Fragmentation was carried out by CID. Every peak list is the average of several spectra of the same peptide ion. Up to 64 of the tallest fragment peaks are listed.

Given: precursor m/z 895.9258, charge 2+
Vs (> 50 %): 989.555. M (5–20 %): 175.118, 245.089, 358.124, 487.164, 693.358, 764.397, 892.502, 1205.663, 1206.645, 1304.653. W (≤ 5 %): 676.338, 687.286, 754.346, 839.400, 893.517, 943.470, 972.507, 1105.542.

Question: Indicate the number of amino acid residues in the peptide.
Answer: The peptide has 15 residues.

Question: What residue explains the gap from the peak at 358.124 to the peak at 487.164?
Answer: The gap is 129.040, which matches glutamate (E), residue mass 129.043.

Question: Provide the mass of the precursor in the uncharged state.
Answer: Using (m/z − 1.00728) × 2, the mass is 1789.837 Da.

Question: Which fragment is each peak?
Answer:
* 175.118 = y1 +R
* 693.358 = y5
* 764.397 = y6 +A
* 892.502 = y7 +K
* 989.555 = y8 +P
* 1205.663 = y10 +TD
* 1304.653 = y11 +V
* 839.400 = y14²⁺ +DEE
* 358.124 = b3 +[Acetyl]-ADE
* 487.164 = b4 +E
* 687.286 = b6 +VT
* 676.338 = y5-NH3
* 972.507 = y8-NH3
* 893.517 = y7+i

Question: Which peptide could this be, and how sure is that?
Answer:
  [Acetyl]-ADEEVTDPKAFLEER (99%)

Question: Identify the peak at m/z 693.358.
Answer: Ion y5 is the peak at m/z 693.358: the last 5 residues (FLEER), charge 1+.

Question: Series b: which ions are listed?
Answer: b3, b4 and b6.